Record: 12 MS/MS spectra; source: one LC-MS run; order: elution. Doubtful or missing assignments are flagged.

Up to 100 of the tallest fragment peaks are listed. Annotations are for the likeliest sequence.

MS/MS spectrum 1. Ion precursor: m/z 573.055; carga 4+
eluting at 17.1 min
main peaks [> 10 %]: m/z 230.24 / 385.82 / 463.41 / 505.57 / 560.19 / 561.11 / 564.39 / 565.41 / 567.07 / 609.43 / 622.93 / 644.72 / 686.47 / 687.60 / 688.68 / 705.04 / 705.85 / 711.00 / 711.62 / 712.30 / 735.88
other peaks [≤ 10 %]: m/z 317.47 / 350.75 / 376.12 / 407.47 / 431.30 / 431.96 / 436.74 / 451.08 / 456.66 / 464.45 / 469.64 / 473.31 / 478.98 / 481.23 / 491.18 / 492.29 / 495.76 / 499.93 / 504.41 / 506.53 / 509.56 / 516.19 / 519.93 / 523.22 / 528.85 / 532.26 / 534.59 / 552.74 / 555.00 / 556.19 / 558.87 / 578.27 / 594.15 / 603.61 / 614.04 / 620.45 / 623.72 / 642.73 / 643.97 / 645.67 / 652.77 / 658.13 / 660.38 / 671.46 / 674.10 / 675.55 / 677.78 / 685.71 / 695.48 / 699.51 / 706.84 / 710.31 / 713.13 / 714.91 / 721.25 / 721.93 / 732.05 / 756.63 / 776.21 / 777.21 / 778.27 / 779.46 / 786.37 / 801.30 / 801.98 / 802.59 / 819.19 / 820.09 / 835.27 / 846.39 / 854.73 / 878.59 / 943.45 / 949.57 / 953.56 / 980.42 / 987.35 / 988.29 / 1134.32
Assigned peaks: none
Proposed sequence: unknown

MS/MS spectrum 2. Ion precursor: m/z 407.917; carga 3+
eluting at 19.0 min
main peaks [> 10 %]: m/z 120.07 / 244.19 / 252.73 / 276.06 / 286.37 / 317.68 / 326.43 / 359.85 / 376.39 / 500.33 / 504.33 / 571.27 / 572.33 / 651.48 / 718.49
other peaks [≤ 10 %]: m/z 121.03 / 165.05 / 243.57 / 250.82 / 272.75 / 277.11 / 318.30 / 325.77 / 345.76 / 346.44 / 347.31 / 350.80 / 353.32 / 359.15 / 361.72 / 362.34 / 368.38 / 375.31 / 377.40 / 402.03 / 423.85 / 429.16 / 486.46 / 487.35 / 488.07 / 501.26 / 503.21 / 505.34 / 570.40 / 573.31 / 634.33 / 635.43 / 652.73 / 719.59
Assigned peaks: {"120.07": "immonium F", "252.73": "y2(2+)", "286.37": "b4(2+)", "326.43": "y3(2+)", "359.85": "b5(2+)", "361.72": "y4(2+)", "376.39": "y1", "377.40": "y1 M+1", "402.03": "precursor-H2O(3+)", "423.85": "b6(2+)", "486.46": "y2-H2O", "487.35": "y2-NH3", "500.33": "b3", "501.26": "b3 M+1", "504.33": "y2", "505.34": "y2 M+1", "571.27": "b4", "572.33": "b4 M+1", "634.33": "y3-NH3", "635.43": "y3-NH3 M+1", "651.48": "y3", "718.49": "b5", "719.59": "b5 M+1"}
Proposed sequence: [TMT6plex]-AQAAFQK[TMT6plex] (0.99)
Backbone bonds with an ion: 4 of 6 | Specificity: one end was not made by the enzyme

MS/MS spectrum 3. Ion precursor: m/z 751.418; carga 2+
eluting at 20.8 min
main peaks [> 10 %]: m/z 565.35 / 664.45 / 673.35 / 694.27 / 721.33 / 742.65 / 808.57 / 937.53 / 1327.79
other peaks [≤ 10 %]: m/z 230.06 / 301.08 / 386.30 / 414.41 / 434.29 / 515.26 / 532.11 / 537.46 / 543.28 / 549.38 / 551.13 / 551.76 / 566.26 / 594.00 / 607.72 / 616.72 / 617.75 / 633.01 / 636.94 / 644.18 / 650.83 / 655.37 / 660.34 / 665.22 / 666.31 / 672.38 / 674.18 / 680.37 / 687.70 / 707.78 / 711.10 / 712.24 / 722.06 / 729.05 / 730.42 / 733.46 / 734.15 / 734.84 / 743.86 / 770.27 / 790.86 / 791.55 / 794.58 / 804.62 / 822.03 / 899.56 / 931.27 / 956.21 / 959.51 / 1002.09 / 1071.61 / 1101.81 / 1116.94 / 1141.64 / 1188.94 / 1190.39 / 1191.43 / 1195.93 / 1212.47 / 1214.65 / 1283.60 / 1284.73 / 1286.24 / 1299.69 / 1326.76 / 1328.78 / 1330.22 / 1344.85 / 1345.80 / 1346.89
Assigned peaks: {"301.08": "b1", "537.46": "a3", "543.28": "y5", "551.13": "b8(2+)", "565.35": "b3", "566.26": "b3 M+1", "664.45": "b10(2+)", "680.37": "y6", "694.27": "b4", "742.65": "precursor-H2O(2+)", "808.57": "y7", "937.53": "y8", "959.51": "b6", "1071.61": "y9-NH3", "1214.65": "b9", "1299.69": "a10", "1327.79": "b10", "1328.78": "b10 M+1"}
Proposed sequence: [TMT6plex]-AIEEQHAALLR with a sodium ion in place of a proton (+21.982 Da); the site is not settled (0.90)
Source protein: Spectrin alpha chain, erythrocytic 1 (Spta1, P08032)

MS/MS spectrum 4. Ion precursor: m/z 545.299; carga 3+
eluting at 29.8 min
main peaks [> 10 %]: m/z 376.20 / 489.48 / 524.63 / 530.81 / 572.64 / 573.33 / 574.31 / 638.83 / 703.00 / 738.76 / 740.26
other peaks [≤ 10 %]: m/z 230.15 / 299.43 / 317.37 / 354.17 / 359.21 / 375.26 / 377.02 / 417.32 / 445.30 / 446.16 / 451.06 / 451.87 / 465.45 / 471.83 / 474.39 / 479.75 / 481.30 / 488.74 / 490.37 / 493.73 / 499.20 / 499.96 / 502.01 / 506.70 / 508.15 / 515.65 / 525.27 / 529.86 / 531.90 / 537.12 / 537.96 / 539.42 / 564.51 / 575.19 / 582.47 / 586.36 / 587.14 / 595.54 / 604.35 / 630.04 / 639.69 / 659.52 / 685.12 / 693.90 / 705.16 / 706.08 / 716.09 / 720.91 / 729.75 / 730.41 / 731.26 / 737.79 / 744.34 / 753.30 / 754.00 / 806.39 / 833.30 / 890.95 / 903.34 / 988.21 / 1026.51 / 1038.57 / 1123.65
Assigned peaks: none
Proposed sequence: unidentified

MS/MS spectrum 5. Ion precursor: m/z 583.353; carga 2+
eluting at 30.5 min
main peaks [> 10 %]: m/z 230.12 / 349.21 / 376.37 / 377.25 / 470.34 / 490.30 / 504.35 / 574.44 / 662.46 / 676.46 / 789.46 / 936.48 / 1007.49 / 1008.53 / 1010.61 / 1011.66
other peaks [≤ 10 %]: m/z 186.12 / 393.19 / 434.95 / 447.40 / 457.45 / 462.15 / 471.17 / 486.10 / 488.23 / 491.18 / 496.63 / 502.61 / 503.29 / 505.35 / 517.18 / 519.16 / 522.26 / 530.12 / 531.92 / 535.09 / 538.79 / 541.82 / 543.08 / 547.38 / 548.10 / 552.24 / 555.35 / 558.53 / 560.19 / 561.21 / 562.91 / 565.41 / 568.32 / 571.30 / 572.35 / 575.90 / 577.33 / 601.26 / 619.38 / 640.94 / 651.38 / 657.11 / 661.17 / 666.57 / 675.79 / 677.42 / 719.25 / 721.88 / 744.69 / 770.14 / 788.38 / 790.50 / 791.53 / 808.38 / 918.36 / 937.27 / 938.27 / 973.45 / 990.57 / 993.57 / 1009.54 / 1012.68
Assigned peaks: {"349.21": "a1", "376.37": "y1", "377.25": "b1", "447.40": "y2", "490.30": "b2", "491.18": "b2 M+1", "504.35": "y3", "505.35": "y3 M+1", "547.38": "b3", "574.44": "precursor-H2O(2+)", "619.38": "y4", "662.46": "b4", "676.46": "y5", "677.42": "y5 M+1", "789.46": "y6", "790.50": "b6", "791.53": "b6 M+1"}
Proposed sequence: [TMT6plex]-FIGDGAK[TMT6plex] (0.99)
Backbone bonds with an ion: 6 of 6 | Specificity: one end was not made by the enzyme

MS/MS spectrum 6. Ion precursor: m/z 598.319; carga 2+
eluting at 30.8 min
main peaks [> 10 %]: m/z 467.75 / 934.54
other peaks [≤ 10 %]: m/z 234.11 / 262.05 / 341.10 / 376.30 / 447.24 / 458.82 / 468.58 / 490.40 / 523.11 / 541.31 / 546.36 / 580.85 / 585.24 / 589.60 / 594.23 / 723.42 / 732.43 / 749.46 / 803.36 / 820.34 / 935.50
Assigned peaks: {"234.11": "a2", "262.05": "b2", "341.10": "b3-H2O", "376.30": "y1", "447.24": "y2", "458.82": "y6-H2O(2+)", "467.75": "y6(2+)", "541.31": "y7(2+)", "585.24": "b5-NH3", "749.46": "b6", "803.36": "b7-NH3", "820.34": "b7", "934.54": "y6", "935.50": "y6 M+1"}
Proposed sequence: NFPNEFAK[TMT6plex] (0.99)
Backbone bonds with an ion: 4 of 7

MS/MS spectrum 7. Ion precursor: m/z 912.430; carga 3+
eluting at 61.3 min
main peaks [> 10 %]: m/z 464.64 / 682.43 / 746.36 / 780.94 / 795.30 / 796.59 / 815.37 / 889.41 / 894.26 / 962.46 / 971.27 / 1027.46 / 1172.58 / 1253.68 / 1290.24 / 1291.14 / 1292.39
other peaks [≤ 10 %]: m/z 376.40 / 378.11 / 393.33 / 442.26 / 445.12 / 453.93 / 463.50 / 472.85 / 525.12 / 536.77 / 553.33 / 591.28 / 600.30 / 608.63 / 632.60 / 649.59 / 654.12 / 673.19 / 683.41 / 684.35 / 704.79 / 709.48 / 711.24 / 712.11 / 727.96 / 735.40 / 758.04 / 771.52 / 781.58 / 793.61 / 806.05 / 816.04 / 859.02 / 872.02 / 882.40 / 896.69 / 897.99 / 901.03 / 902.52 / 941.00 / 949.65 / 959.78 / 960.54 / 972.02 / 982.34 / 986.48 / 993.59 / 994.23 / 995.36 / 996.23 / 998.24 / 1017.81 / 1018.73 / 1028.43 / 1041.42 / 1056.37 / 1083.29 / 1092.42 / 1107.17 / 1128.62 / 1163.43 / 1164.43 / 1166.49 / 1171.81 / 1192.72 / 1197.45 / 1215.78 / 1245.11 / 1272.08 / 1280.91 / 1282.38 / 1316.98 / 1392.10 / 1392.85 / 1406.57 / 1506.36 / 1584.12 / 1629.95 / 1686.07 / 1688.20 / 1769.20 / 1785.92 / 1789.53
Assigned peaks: none
Proposed sequence: none found

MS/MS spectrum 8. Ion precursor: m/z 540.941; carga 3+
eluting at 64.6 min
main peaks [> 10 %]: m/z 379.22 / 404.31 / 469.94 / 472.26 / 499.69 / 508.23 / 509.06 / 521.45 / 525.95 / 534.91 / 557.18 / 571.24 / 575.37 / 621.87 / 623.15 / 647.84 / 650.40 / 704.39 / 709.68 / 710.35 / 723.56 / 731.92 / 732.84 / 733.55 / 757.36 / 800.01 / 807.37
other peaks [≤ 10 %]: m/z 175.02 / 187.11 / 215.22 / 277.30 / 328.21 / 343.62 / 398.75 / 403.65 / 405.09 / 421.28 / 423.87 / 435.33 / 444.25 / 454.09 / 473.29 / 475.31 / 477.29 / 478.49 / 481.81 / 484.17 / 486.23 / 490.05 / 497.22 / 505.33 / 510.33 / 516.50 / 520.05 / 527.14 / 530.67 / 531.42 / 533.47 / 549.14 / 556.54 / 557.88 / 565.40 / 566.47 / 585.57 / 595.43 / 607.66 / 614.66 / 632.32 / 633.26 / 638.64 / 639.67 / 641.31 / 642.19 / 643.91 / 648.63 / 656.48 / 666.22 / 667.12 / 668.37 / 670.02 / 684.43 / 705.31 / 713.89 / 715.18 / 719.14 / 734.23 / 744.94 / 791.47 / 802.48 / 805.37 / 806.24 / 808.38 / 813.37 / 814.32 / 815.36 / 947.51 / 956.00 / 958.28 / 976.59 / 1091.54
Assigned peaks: {"175.02": "y1", "379.22": "y3", "444.25": "a2", "472.26": "b2", "473.29": "b2 M+1", "499.69": "b6(2+)", "508.23": "y4", "509.06": "y4 M+1", "525.95": "y8(2+)", "534.91": "precursor-H2O(3+)", "557.18": "b7(2+)", "571.24": "b3", "575.37": "y9(2+)", "621.87": "b8(2+)", "623.15": "y5", "650.40": "b9(2+)", "684.43": "b4"}
Proposed sequence: [TMT6plex]-IEVLYEDEGFR plus a sodium ion in place of a proton (+21.982 Da), site not determined (0.90)

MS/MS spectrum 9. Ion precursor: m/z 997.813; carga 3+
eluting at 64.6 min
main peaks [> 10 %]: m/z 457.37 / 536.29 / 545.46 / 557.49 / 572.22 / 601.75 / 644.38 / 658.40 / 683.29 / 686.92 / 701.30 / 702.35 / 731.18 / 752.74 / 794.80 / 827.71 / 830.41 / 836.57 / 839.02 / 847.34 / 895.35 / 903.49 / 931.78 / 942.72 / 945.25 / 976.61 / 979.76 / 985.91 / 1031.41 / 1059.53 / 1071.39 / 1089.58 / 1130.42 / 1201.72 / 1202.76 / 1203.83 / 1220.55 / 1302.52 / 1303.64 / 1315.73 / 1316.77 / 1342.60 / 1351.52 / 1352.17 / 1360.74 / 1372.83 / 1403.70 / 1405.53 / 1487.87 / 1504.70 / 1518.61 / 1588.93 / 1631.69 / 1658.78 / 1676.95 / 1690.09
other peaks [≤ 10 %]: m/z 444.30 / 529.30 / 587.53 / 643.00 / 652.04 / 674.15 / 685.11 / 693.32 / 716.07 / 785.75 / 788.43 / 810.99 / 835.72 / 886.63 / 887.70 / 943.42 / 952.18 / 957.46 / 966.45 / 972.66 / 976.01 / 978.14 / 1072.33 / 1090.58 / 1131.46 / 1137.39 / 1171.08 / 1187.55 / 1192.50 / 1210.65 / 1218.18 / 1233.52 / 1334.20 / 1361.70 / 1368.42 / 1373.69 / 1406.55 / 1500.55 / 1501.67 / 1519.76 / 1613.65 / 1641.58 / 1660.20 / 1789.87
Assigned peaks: {"444.30": "b2", "457.37": "y4", "529.30": "a3", "557.49": "b3", "572.22": "y5", "644.38": "b4", "652.04": "y12(2+)", "693.32": "y13-H2O(2+)", "701.30": "y6", "702.35": "y13(2+)", "752.74": "y14(2+)", "788.43": "b6", "794.80": "b14(2+)", "830.41": "y7", "836.57": "b15-H2O(2+)", "839.02": "y16(2+)", "895.35": "y17(2+)", "903.49": "b7", "931.78": "b17(2+)", "945.25": "y8", "952.18": "y18(2+)", "1059.53": "y9", "1089.58": "b9", "1090.58": "b9 M+1", "1130.42": "y10", "1131.46": "y10 M+1", "1187.55": "y11", "1201.72": "b22-H2O(2+)", "1202.76": "b10", "1203.83": "b10 M+1", "1210.65": "b22(2+)", "1218.18": "y24(2+)", "1302.52": "y12", "1303.64": "y12 M+1", "1315.73": "b11", "1316.77": "b11 M+1", "1360.74": "b25(2+)", "1372.83": "b12", "1373.69": "b12 M+1", "1403.70": "y13", "1487.87": "b13", "1504.70": "y14", "1588.93": "b14", "1690.09": "b15", "1789.87": "y17"}
Proposed sequence: [TMT6plex]-LTLSGSDSVILGDTTN[Deamidated]GANDEEDGQPR (0.90)
Backbone bonds with an ion: 21 of 26 | Source protein: Serine incorporator 3 (Serinc3, Q9QZI9)

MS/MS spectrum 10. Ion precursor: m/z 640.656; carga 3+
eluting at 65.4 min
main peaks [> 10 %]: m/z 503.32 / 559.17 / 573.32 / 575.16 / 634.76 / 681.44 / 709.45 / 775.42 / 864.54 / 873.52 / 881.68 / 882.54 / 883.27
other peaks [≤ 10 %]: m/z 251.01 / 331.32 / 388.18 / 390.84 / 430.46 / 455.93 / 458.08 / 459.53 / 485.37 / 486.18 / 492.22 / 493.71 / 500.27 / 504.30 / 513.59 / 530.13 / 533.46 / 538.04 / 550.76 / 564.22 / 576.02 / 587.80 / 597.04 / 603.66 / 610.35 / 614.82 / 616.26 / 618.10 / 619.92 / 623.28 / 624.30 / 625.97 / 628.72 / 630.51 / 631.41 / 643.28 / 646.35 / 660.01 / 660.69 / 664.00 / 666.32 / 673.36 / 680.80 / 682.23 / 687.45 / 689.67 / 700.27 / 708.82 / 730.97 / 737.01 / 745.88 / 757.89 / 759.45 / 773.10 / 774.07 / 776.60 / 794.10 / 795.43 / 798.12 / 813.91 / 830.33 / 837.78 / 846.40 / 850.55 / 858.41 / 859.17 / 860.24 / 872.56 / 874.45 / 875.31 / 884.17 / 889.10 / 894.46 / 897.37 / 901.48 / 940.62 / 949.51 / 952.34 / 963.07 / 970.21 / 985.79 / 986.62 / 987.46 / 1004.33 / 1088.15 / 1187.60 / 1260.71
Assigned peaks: none
Proposed sequence: unknown

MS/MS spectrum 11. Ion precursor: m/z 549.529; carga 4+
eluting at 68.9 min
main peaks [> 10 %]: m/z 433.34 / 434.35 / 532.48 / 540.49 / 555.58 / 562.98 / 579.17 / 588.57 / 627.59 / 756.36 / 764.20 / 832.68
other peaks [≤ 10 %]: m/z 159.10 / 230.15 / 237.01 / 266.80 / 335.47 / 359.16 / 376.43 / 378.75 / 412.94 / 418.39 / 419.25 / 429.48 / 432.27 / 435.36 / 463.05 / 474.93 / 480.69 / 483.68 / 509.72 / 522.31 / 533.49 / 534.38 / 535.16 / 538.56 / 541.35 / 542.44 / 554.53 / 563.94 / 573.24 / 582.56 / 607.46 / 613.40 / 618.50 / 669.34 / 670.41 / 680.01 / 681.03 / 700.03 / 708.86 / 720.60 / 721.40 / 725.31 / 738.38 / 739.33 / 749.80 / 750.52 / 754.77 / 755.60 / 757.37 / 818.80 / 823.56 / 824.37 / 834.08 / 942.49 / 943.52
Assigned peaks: none
Proposed sequence: unknown

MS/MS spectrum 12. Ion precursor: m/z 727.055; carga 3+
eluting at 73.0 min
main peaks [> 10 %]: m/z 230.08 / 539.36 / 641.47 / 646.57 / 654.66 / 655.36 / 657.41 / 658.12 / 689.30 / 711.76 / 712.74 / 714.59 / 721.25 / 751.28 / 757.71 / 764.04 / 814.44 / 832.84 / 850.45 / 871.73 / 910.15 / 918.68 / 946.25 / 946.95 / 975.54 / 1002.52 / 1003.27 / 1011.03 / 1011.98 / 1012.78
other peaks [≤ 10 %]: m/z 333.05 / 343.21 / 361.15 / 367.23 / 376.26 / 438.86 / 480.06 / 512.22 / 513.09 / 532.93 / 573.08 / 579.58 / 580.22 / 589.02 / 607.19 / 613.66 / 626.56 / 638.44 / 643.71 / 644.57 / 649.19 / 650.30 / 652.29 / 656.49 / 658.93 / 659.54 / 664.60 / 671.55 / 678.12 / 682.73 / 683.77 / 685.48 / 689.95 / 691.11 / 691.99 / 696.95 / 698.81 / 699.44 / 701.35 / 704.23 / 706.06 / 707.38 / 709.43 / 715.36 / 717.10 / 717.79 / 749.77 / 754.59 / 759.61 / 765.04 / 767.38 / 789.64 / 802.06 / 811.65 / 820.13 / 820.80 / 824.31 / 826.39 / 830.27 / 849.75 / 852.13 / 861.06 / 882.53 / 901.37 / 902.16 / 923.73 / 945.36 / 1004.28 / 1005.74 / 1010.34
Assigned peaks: none
Proposed sequence: not identified

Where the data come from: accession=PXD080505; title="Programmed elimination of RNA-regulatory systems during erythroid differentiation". The study's record names Homo sapiens and Mus musculus. Sample conditions: material: sorted blood reticulocytes; method: TMT multiplexed, SPS-MS3 with FAIMS; fraction: BPRP fraction 11. Proteolysis: trypsin. Peptide fragmentation: CID. Fragment m/z values are accurate only to about 0.5.